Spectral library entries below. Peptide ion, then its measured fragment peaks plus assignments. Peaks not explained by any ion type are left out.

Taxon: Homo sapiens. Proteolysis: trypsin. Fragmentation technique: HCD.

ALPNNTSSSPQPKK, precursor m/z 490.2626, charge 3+
mz = 129.1026 i = 13 assignment = y1-H2O
mz = 130.0865 i = 4 assignment = y1-NH3
mz = 147.1132 i = 7 assignment = y1
mz = 157.1340 i = 100 assignment = a2
mz = 184.1088 i = 4 assignment = int PN-CO
mz = 185.1291 i = 25 assignment = b2
mz = 212.1037 i = 16 assignment = int PN
mz = 226.1194 i = 8 assignment = int PQ
mz = 226.1558 i = 28 assignment = int PK
mz = 275.2089 i = 4 assignment = y2
mz = 299.1909 i = 21 assignment = y5++
mz = 326.1474 i = 7 assignment = int PNN
mz = 342.7070 i = 5 assignment = y6++
mz = 354.2518 i = 5 assignment = y3-H2O
mz = 372.2621 i = 50 assignment = y3
mz = 427.1957 i = 5 assignment = int PNNT
mz = 428.8918 i = 17 assignment = y12+++
mz = 480.2638 i = 4 assignment = y9++
mz = 483.2955 i = 5 assignment = y4-NH3
mz = 537.2859 i = 7 assignment = y10++
mz = 585.7950 i = 5 assignment = y11-NH3++
mz = 594.3079 i = 7 assignment = y11++
mz = 597.3747 i = 40 assignment = y5
mz = 633.8286 i = 5 assignment = y12-H2O++
mz = 634.3218 i = 18 assignment = y12-NH3++
mz = 642.8336 i = 46 assignment = y12++
mz = 684.4069 i = 13 assignment = y6
mz = 771.4394 i = 20 assignment = y7
mz = 858.4714 i = 29 assignment = y8
mz = 959.5188 i = 19 assignment = y9
mz = 1056.5417 i = 3 assignment = y10-NH3
mz = 1073.5603 i = 17 assignment = y10
mz = 1170.5808 i = 3 assignment = y11-NH3
mz = 1187.6030 i = 6 assignment = y11
Match probability: 99%